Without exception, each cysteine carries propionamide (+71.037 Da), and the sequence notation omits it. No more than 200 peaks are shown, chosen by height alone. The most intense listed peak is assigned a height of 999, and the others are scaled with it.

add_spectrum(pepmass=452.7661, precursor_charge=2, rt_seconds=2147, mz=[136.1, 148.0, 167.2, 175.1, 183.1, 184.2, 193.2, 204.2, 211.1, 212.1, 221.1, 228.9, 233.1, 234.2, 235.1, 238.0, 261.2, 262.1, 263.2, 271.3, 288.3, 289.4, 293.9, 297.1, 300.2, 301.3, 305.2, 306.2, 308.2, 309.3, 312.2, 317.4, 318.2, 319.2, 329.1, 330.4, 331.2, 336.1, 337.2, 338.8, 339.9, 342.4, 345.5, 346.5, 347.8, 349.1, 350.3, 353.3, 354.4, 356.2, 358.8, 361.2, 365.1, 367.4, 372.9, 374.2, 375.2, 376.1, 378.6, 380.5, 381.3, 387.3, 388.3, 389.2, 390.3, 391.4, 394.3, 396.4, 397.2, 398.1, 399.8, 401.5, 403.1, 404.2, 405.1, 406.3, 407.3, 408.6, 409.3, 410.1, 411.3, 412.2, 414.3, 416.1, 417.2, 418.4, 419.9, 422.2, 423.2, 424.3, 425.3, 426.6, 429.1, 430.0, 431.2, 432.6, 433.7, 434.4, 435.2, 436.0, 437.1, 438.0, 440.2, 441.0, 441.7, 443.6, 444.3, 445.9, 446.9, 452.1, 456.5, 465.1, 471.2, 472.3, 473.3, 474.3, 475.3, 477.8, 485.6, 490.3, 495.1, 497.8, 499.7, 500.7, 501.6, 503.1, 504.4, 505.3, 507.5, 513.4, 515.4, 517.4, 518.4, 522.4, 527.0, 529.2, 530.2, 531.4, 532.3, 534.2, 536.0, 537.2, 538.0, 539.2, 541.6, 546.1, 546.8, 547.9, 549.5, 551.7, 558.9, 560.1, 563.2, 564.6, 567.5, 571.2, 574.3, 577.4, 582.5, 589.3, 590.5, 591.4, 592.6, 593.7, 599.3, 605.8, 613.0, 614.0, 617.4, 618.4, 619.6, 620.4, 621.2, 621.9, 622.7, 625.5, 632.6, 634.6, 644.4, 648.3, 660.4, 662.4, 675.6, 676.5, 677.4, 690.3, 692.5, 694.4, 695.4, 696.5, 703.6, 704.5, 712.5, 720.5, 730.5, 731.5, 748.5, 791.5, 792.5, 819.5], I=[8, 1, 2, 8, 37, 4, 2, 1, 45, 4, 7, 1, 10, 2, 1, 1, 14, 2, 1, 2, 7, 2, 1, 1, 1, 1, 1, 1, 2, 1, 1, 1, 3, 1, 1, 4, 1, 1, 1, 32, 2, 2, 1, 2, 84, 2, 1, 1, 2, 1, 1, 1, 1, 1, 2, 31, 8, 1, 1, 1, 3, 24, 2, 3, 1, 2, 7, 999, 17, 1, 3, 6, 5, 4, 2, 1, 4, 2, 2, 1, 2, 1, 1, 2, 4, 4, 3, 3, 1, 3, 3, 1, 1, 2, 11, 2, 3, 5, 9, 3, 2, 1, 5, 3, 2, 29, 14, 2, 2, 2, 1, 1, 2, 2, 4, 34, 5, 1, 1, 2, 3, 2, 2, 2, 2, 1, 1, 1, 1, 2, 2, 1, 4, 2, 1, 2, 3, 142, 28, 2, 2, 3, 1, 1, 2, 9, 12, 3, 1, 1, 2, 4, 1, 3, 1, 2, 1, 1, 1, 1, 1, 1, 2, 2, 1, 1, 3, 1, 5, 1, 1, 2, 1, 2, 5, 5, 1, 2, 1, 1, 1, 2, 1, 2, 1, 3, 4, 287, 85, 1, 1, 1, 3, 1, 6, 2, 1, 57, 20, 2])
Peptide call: LPYGSVLR
Certainty: high
Formula: C42H69N11O11
Calculated monoisotopic mass: 903.5178 Da
Mass error: -0.2 ppm
Explained intensity: 79%
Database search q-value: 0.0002
Labelled peaks: 396.4 [y7^2], 694.4 [y6], 531.4 [y5], 695.4 [y6 13C], 347.8 [y6^2], 791.5 [y7], 211.1 [b2], 183.1 [a2], 474.3 [y4], 338.8 [y6-H2O^2], 374.2 [b3], 532.3 [y5 13C], 387.3 [y3], 792.5 [y7 13C], 375.2 [b3 13C], 475.3 [y4 13C], 388.3 [y3 13C]

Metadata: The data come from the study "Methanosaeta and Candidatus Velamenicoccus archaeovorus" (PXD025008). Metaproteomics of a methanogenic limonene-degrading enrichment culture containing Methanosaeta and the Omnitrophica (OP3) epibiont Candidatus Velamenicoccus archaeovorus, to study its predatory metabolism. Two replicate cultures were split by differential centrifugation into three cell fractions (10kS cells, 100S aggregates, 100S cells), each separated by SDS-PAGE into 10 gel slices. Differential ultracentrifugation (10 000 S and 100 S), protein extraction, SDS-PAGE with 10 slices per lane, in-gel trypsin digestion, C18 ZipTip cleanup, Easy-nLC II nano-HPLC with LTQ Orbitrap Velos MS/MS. Recorded for this sample: run type: fraction series; organism: Methanosaeta and Candidatus Velamenicoccus archaeovorus (enrichment culture); material: cells; medium: methanogenic medium with limonene as carbon source; extract: 10 000 S pellet (10kS cells); fraction: gel slice 02. For digestion, trypsin was used. Mass spectrometer LTQ Orbitrap Velos, fragmentation CID. Low-resolution MS/MS; allow 0.5 m/z on fragment masses.